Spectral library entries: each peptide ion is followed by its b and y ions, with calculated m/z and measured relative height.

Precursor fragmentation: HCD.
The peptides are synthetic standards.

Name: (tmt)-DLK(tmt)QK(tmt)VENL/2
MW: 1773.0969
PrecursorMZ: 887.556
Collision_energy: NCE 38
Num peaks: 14
345.197 509 b1
458.281 130 b2
650.931 739 b5^2+
658.919 270 y7^2+
700.466 410 b6^2+
715.461 999 y8^2+
764.987 819 b7^2+
815.539 290 b3
822.008 849 b8^2+
831.514 569 y5
943.598 240 b4
959.572 190 y6
1316.830 60 y7
1429.914 90 y8

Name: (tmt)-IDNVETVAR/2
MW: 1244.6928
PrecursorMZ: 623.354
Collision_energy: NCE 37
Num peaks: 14
175.119 999 y1
246.156 60 y2
343.254 190 b1
446.272 240 y4
458.281 340 b2
572.324 240 b3
575.315 50 y5
671.393 200 b4
674.383 50 y6
788.426 190 y7
800.435 160 b5
901.483 80 b6
903.453 130 y8
1000.551 40 b7

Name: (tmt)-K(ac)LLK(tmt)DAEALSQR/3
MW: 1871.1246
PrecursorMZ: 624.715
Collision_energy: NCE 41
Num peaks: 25
175.119 899 y1
303.178 100 y2
313.726 20 b3^2+
390.210 180 y3
400.276 949 b1
492.355 170 b4^2+
503.294 90 y4
513.360 440 b2
549.868 999 b5^2+
574.331 460 y5
585.387 260 b6^2+
623.851 120 y9^2+
626.444 260 b3
649.908 999 b7^2+
680.393 150 y10^2+
685.426 629 b8^2+
703.373 110 y6
736.935 250 y11^2+
741.968 160 b9^2+
774.410 809 y7
785.484 60 b10^2+
849.514 120 b11^2+
889.437 190 y8
1246.695 30 y9
1359.779 20 y10

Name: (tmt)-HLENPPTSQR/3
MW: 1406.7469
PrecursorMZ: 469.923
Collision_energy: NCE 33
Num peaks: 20
175.119 50 y1
184.118 30 b1^2+
240.660 60 b2^2+
294.659 190 y5^2+
303.178 30 y2
305.182 270 b3^2+
343.185 919 y6^2+
362.203 500 b4^2+
367.229 669 b1
390.210 70 y3
400.206 20 y7^2+
410.729 80 b5^2+
480.313 220 b2
491.257 160 y4
588.310 999 y5
609.356 270 b3
685.363 529 y6
723.399 549 b4
799.406 90 y7
928.448 10 y8

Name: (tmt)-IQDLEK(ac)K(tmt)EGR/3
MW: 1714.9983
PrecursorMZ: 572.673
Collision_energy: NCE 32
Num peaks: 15
175.119 60 y1
232.140 230 y2
343.254 70 b1
444.777 180 y5^2+
471.313 30 b2
509.298 20 y6^2+
565.840 999 y7^2+
586.340 529 b3
623.354 30 y8^2+
678.419 90 b7^2+
687.383 80 y9^2+
699.424 40 b4
742.940 210 b8^2+
771.451 80 b9^2+
828.466 50 b5

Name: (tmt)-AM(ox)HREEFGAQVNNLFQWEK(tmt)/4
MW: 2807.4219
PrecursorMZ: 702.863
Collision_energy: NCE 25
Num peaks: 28
346.202 119 y3^2+
376.276 423 y1
410.232 119 y4^2+
468.229 68 b10^3+
483.766 85 y5^2+
501.252 34 b11^3+
505.318 711 y2
539.266 119 b12^3+
577.281 660 b13^3+
614.975 880 b14^3+
637.811 85 b9^2+
663.998 68 b15^3+
691.398 999 y3
701.840 305 b10^2+
703.885 152 y9^2+
706.684 85 b16^3+
751.375 305 b11^2+
768.711 152 b17^3+
803.433 51 y11^2+
808.396 237 b12^2+
811.725 17 b18^3+
819.456 593 y4
865.418 847 b13^2+
921.960 796 b14^2+
966.525 390 y5
995.494 440 b15^2+
1059.523 423 b16^2+
1079.609 17 y6

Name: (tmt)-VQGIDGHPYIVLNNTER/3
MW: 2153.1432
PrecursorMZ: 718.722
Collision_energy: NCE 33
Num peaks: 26
175.119 200 y1
329.239 143 b1
405.209 29 y3
457.297 114 b2
468.759 542 b7^2+
514.319 114 b3
517.285 114 b8^2+
519.252 57 y4
598.817 314 b9^2+
609.828 200 y10^2+
627.403 143 b4
633.295 257 y5
655.359 200 b10^2+
704.893 143 b11^2+
706.868 57 y12^2+
742.430 571 b5
746.379 485 y6
761.435 57 b12^2+
799.451 999 b6
845.448 685 y7
913.463 57 y16^2+
936.510 599 b7
958.532 571 y8
990.523 29 b16^2+
1121.595 314 y9
1218.648 970 y10